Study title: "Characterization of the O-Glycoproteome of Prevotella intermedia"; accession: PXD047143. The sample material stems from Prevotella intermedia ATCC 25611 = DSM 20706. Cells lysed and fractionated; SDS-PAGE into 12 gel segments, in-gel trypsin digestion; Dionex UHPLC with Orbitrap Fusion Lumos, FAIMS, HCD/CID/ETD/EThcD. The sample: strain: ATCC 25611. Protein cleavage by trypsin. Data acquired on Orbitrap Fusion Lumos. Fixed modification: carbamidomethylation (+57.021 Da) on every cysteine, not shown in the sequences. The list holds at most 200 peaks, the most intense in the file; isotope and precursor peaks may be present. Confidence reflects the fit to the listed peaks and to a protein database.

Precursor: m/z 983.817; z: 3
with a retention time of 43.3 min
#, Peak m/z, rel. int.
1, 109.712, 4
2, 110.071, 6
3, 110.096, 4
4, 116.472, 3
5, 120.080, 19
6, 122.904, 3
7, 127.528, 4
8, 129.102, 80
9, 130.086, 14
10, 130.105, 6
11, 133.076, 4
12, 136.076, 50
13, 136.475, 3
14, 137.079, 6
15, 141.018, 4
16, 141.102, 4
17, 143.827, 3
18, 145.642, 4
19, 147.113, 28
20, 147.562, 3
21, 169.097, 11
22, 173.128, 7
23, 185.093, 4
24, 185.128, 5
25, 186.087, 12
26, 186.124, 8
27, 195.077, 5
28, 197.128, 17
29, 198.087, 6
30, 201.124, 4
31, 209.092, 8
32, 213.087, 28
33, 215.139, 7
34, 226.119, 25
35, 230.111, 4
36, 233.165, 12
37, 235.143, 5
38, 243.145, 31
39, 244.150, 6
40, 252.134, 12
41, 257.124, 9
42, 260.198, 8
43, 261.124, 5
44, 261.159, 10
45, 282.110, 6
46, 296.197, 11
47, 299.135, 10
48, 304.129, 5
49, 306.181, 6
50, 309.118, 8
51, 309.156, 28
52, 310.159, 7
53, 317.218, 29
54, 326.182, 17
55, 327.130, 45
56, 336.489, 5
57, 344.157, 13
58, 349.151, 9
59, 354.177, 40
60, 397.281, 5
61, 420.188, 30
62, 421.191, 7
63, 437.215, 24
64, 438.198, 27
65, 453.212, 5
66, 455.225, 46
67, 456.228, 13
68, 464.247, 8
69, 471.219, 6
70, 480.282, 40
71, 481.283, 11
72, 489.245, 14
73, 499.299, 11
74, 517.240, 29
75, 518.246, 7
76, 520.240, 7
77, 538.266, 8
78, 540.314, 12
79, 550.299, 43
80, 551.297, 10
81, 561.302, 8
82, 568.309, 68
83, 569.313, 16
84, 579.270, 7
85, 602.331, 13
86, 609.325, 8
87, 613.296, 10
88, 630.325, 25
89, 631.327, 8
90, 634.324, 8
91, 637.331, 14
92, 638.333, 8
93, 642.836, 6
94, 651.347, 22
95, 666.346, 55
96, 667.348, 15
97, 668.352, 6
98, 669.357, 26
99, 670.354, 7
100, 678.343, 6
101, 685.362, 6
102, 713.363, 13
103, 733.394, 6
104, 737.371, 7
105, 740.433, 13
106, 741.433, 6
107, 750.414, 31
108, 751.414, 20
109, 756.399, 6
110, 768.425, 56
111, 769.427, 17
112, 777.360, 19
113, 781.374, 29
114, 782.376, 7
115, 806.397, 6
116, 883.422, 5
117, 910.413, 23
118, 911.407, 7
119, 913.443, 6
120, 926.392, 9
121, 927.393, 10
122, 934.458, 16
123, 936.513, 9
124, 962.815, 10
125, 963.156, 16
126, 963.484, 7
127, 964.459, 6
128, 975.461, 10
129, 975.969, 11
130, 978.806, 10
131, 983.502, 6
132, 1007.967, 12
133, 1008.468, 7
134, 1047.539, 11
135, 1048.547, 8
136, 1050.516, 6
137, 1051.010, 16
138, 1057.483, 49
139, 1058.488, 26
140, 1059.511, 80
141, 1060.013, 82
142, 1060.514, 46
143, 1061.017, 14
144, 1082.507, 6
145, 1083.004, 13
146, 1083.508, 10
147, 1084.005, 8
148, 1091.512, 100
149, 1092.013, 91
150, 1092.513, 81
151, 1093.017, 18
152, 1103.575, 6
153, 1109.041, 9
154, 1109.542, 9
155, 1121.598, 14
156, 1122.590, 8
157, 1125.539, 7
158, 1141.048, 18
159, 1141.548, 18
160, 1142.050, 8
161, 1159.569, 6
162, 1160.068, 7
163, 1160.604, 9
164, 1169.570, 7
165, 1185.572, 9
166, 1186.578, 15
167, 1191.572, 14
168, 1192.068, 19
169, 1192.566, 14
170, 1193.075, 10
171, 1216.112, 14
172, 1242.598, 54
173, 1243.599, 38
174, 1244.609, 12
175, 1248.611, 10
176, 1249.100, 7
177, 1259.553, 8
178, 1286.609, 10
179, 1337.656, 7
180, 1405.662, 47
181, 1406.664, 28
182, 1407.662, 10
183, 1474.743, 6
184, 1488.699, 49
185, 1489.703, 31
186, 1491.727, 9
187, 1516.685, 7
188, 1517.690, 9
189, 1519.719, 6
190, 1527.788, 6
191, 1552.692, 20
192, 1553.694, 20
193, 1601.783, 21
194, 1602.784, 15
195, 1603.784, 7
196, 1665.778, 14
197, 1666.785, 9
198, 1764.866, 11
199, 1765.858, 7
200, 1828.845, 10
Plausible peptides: {"[Delta:H(2)C(2)]-EGNKITVPAGQYIM[Oxidation]YGKFEDGEYGIK": "90%"}
Calculated monoisotopic mass: 2948.4266 Da; Share of listed intensity explained: 78%; Cleavages seen: 22 of 25; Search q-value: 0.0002; Measured neutral mass: 2948.429 Da
Annotation:
120.080: imm(F)
129.102: y1-H2O
130.086: y1-NH3
130.105: y1-H2O iso1
136.076: imm(Y)
137.079: imm(Y) iso1
141.102: internal-PA-CO
147.113: y1
169.097: internal-PA
173.128: internal-TV-CO
185.093: a2
186.087: internal-GQ
186.124: internal-GK
195.077: b2-H2O
197.128: internal-VP
201.124: internal-TV
213.087: b2
215.139: internal-IT
226.119: internal-PAG
243.145: internal-NK
244.150: internal-NK iso1
257.124: internal-AGQ
260.198: y2
299.135: a3
309.118: b3-H2O
317.218: y3
327.130: b3
349.151: internal-GQY
354.177: internal-PAGQ
420.188: internal-AGQY
421.191: internal-AGQY iso1
437.215: b4-H2O
438.198: b4-NH3
455.225: b4
456.228: b4 iso1
480.282: y4
481.283: y4 iso1
517.240: internal-PAGQY
518.246: internal-PAGQY iso1
520.240: y9-H2O²⁺
540.314: a5
550.299: b5-H2O
551.297: b5-H2O iso1
561.302: b11²⁺
568.309: b5
569.313: b5 iso1
609.325: y5
613.296: y11-NH3²⁺
630.325: internal-PAGQYI
631.327: internal-PAGQYI iso1
634.324: b12-NH3²⁺
642.836: b12²⁺
651.347: b6-H2O
666.346: y6
667.348: y6 iso1
668.352: y6 iso2
669.357: b6
740.433: a7
741.433: a7 iso1
750.414: b7-H2O
751.414: b7-H2O iso1
768.425: b7
769.427: b7 iso1
781.374: y7
782.376: y7 iso1
910.413: y8
936.513: b9
1057.483: y9
1058.488: y9 iso1
1059.511: y19-CH4SO²⁺
1060.013: y19-CH4SO²⁺ iso1
1060.514: y19-CH4SO²⁺ iso2
1061.017: y19-CH4SO²⁺ iso3
1082.507: y19-H2O²⁺
1083.004: y19-NH3²⁺
1083.508: y19-NH3²⁺ iso1
1084.005: y19-NH3²⁺ iso2
1091.512: y19²⁺
1092.013: y19²⁺ iso1
1092.513: y19²⁺ iso2
1093.017: y19²⁺ iso3
1103.575: b11-H2O
1109.041: y20-CH4SO²⁺
1109.542: y20-CH4SO²⁺ iso1
1121.598: b11
1141.048: y20²⁺
1141.548: y20²⁺ iso1
1142.050: y20²⁺ iso2
1159.569: y21-CH4SO²⁺
1160.068: y21-CH4SO²⁺ iso1
1185.572: y10
1191.572: y21²⁺
1192.068: y21²⁺ iso1
1192.566: y21²⁺ iso2
1193.075: y21²⁺ iso3
1242.598: y11
1243.599: y11 iso1
1244.609: y11 iso2
1405.662: y12
1406.664: y12 iso1
1407.662: y12 iso2
1488.699: y13-CH4SO
1489.703: y13-CH4SO iso1
1552.692: y13
1553.694: y13 iso1
1601.783: y14-CH4SO
1602.784: y14-CH4SO iso1
1603.784: y14-CH4SO iso2
1665.778: y14
1666.785: y14 iso1
1764.866: b16
1765.858: b16 iso1
1828.845: y15